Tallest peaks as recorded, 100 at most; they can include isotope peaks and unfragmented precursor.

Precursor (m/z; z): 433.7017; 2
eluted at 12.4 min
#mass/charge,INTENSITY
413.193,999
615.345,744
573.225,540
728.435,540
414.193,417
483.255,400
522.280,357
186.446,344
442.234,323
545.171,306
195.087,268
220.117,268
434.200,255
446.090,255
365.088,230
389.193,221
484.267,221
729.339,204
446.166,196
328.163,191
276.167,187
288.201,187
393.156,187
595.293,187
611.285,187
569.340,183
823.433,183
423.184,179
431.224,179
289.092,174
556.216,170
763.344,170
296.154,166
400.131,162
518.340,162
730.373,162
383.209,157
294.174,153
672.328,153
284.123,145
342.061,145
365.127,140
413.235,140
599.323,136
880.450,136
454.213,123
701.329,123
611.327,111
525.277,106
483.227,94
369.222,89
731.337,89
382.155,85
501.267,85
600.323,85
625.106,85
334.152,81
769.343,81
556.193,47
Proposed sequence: HGAFC[Carbamidomethyl]FK
Assignment confidence: 0.90
Modified residues: carbamidomethylation on C5 | Explained intensity: 20% | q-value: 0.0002 | Observed mass: 865.389 Da | Residues the ladder does not order: A3-F4, F6-K7
Ion assignments: 413.193 b4, 573.225 b5, 414.193 b4 M+1, 195.087 b2, 729.339 y6, 454.213 y3

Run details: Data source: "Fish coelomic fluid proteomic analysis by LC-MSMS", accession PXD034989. Proteins were cut into peptides with trypsin. MS instrument: timsTOF Pro.